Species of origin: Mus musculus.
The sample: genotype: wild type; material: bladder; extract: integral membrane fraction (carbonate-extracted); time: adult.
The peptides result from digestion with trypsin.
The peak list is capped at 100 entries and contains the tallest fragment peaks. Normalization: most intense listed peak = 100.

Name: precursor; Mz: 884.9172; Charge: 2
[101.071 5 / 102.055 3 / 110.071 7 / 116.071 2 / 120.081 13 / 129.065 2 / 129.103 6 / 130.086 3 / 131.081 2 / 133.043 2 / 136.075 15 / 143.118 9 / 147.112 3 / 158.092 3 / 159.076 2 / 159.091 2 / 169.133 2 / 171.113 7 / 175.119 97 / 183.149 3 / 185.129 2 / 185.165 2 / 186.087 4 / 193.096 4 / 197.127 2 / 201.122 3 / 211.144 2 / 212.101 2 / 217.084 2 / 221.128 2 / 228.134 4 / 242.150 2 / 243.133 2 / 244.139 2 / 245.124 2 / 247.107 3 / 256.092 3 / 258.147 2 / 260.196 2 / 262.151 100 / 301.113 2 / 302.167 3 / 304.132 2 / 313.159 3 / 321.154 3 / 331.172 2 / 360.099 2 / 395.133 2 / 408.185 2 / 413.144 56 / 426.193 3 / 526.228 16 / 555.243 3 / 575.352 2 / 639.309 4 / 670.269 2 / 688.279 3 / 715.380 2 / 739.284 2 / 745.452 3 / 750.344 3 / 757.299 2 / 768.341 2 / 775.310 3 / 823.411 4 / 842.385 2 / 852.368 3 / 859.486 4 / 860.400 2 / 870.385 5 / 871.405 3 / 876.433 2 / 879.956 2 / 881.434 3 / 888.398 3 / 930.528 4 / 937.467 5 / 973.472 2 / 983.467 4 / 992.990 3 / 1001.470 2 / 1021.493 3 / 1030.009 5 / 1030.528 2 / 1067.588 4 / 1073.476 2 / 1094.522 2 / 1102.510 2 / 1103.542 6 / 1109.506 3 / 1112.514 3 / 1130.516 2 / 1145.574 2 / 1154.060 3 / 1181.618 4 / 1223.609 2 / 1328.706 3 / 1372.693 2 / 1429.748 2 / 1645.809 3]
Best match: GLGTDEDSLIEIIC(triox)SR (90%)
Mods: trioxidation on C14; Monoisotopic mass: 1767.8197 Da; Mass error: +0.1 ppm; Explained intensity: 63%; Bond coverage: 11 of 15; Protein: Annexin A2 (Anxa2, P07356); Location: 120-135
Fragment ions: {"102.055": "immonium E", "131.081": "internal GT-CO", "143.118": "a2", "158.092": "y1-NH3", "159.076": "internal GT", "171.113": "b2", "175.119": "y1", "201.122": "internal SL", "217.084": "internal TD", "228.134": "b3", "243.133": "internal IE", "244.139": "y2-H2O", "245.124": "y2-NH3", "262.151": "y2", "395.133": "y3-H2O", "413.144": "y3", "426.193": "b5-H2O", "526.228": "y4", "555.243": "b6-H2O", "639.309": "y5", "670.269": "b7-H2O", "688.279": "b7", "750.344": "y6-H2O", "757.299": "b8-H2O", "775.310": "b8", "860.400": "a9", "870.385": "b9-H2O", "881.434": "y7", "888.398": "b9", "983.467": "b10-H2O", "1001.470": "b10", "1112.514": "b11-H2O", "1130.516": "b11"}